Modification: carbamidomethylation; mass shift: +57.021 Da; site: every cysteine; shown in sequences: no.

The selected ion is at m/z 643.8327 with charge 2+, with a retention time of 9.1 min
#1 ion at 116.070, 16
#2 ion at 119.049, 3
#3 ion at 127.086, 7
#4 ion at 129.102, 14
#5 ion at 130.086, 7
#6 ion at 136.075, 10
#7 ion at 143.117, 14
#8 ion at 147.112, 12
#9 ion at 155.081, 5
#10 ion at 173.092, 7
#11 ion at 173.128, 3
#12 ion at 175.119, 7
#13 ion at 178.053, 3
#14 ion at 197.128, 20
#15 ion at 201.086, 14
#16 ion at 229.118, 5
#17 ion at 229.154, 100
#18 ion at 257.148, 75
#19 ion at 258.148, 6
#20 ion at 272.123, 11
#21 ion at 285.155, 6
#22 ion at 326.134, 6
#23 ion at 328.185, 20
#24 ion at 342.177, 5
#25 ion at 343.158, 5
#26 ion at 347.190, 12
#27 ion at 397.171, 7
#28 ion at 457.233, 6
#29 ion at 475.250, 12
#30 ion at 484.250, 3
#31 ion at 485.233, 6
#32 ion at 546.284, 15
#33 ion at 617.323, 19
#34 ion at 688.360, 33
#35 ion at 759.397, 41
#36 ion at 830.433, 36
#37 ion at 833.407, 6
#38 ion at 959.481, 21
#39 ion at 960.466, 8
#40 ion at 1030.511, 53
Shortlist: {"LE(me)AEAAAAAQAEK": "fairly high"}
PTMs: methylation on E2; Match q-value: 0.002; Taxon: Dictyostelium discoideum
Labelled peaks: 147.112 [y1] | 347.190 [y3] | 475.250 [y4] | 546.284 [y5] | 617.323 [y6] | 688.360 [y7] | 759.397 [y8] | 830.433 [y9] | 959.481 [y10] | 1030.511 [y11] | 257.148 [b2] | 328.185 [b3] | 129.102 [y1-H2O] | 130.086 [y1-NH3] | 229.154 [a2] | 173.092 [internal AE-CO] | 201.086 [internal AE] | 272.123 [internal AEA] | 285.155 [internal AAAA] | 342.177 [internal AAAQ] | 343.158 [internal AEAA]

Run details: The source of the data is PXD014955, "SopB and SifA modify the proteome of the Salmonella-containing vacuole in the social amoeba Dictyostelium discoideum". Species listed for the study: Dictyostelium discoideum and Salmonella enterica subsp. enterica serovar Typhimurium str. 14028S. Sample conditions: fraction: gel slice 3. Proteins were proteolysed with trypsin. Instrument: Q Exactive (fragmentation by HCD).